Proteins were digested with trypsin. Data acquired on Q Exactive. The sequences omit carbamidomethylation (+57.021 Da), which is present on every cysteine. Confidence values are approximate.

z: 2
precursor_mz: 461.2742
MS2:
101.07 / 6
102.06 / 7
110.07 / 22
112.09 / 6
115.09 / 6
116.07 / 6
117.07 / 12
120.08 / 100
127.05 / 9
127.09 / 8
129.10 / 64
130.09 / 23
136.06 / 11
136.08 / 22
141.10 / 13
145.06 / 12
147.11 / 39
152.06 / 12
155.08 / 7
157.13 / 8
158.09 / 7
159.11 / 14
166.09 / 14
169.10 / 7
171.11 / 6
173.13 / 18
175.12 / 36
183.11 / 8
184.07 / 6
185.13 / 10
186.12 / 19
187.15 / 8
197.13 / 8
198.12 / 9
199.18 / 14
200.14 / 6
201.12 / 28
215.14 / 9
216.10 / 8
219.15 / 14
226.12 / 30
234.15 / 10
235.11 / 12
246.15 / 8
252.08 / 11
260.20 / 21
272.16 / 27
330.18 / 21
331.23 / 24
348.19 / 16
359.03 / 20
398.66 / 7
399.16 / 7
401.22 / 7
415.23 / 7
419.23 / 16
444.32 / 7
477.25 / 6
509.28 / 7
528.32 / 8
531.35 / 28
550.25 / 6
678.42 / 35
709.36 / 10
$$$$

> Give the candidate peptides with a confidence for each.
GSVFSIALK
Reliability: very high

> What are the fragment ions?
- a(2), 117.07
- imm. F, 120.08
- b(2)-H2O, 127.05
- y(1)-H2O, 129.10
- y(1)-NH3, 130.09
- b(2), 145.06
- y(1), 147.11
- b(3)-H2O, 226.12
- y(2), 260.20
- SIA internal, 272.16
- FSI-H2O internal, 330.18
- y(3), 331.23
- FSI internal, 348.19
- FSIA internal, 419.23
- y(4), 444.32
- y(5), 531.35
- y(6), 678.42

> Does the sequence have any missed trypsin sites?
Zero missed sites.

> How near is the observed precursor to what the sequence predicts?
The calculated m/z comes out at 461.2738, for an error of +0.8 ppm.

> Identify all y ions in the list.
y1, y2, y3, y4, y5 and y6.

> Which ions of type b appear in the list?
b2.